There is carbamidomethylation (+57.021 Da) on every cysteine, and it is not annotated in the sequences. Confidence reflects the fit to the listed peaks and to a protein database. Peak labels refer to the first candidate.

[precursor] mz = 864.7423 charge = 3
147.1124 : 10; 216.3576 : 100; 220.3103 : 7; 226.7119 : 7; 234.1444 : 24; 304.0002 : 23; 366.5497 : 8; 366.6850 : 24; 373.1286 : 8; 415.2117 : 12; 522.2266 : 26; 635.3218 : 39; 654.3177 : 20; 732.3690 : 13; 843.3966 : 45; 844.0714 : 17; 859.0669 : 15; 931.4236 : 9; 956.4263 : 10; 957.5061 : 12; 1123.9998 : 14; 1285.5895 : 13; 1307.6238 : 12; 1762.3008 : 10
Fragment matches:
m/z 147.11: y1+
m/z 234.14: y2+
m/z 366.69: b6++
m/z 415.21: b7++
m/z 522.23: b4+
m/z 635.32: b5+
m/z 654.32: y11++
m/z 732.37: b6+
m/z 859.07: prec-NH3+++
m/z 1285.59: b11+
m/z 1307.62: y11+
Ranked matches:
- RSYDIPPPPM(ox)DPEHDFYTAISK, 90%
Modified residues: oxidation on M10
Monoisotopic mass: 2591.2002 Da
Mass error: +1.9 ppm
Bond coverage: 7 of 21
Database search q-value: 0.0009
Protein's organism: Danio rerio
Order not shown by the fragments: R1-D4, P8-D11, P12-I20

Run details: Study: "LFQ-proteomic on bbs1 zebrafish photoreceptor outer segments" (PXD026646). Sample source (organism): Danio rerio. Recorded for this sample: material: photoreceptor outer segments (retina); genotype: bbs1 knockout; time: adult, 5 months; extract: sucrose gradient enriched outer segments. The digesting enzyme was trypsin. Acquisition: HCD on Q Exactive HF.